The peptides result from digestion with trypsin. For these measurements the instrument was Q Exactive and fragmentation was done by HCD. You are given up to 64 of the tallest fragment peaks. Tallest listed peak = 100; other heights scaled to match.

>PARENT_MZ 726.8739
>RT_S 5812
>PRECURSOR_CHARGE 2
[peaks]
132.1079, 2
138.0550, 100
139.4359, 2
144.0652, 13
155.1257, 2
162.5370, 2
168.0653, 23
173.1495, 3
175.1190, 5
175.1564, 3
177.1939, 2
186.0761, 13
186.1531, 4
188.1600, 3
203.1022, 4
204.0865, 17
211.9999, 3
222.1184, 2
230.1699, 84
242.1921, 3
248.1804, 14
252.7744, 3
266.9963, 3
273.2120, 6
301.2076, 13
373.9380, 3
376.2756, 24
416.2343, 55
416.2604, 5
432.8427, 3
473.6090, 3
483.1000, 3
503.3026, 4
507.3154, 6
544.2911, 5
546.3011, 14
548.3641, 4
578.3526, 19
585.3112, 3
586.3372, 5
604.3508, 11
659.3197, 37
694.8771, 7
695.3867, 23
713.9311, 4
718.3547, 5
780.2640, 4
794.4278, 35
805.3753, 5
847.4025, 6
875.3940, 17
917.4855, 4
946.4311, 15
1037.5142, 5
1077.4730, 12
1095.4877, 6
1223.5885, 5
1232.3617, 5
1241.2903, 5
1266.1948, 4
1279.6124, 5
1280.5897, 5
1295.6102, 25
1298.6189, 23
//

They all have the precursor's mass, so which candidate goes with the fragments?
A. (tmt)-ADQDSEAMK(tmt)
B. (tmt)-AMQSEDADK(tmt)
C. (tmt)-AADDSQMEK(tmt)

Answer: A
Compare the matched b and y ions: 12 for A, 3 for B and 3 for C.

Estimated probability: 0.99
Assigned peaks: 230.1699 is intact tag; 273.2120 is a1; 301.2076 is b1; 376.2756 is y1; 416.2343 is b2; 507.3154 is y2; 544.2911 is b3; 578.3526 is y3; 659.3197 is b4; 718.3547 is precursor-NH3++; 794.4278 is y5; 847.4025 is a6; 875.3940 is b6; 946.4311 is b7; 1037.5142 is y7; 1077.4730 is b8